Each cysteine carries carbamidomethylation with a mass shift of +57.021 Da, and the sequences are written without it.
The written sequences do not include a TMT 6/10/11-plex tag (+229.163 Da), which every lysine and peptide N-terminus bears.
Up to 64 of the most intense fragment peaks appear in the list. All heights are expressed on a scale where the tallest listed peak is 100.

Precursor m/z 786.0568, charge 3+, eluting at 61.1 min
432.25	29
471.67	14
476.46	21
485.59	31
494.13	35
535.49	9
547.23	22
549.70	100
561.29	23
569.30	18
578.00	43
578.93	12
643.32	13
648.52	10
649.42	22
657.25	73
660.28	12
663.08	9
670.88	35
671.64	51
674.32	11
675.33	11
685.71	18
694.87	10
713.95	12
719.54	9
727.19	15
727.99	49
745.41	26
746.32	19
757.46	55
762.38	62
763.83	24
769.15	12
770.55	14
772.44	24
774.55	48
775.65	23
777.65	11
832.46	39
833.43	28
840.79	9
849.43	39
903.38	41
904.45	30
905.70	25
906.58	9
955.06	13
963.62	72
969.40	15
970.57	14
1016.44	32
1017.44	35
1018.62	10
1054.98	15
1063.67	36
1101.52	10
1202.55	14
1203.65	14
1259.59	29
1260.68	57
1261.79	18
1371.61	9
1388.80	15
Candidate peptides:
- MAELASHQGWLENIDAEGR, probability 0.99
PTMs: only the fixed ones | Calculated mass: 2355.1480 Da | Error: +0.2 ppm | Explained intensity: 29% | Backbone bonds with an ion: 12 of 18 | Taxon: Mus musculus | Neutral mass: 2355.149 Da | Termini: one end was not made by the enzyme | Stretches of unproven order: M1-E3, D15-R19
Explained peaks: y4 or b2 (432.25); y5 (547.23); b3 (561.29); b9(2+) (578.00); y6-NH3 (643.32); y6 (660.28); b10(2+) (670.88); b4 (674.32); b5 (745.41); y7 (774.55); y7 M+1 (775.65); b6 (832.46); y8 (903.38); y8 M+1 (904.45); b7 (969.40); y9 (1016.44); y10 (1202.55); y11 (1259.59)

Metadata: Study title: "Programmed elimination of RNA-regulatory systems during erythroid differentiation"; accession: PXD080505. Species in the dataset: Homo sapiens and Mus musculus. The study asks how the CTLH (GID) ubiquitin ligase complex, directed by YPEL5, eliminates RNA-regulatory proteins during late erythropoiesis. These runs are the 12 basic reversed-phase fractions of one TMT-multiplexed proteomics experiment on sorted blood reticulocytes, apparently comparing mice deficient in UBE2H or MAEA (CTLH pathway components) with controls. Recorded for this sample: material: sorted blood reticulocytes; method: TMT multiplexed, SPS-MS3 with FAIMS; fraction: BPRP fraction 03. The proteins underwent trypsin digestion. Peptide fragmentation: CID. MS2 resolution: low (0.5 m/z tolerance).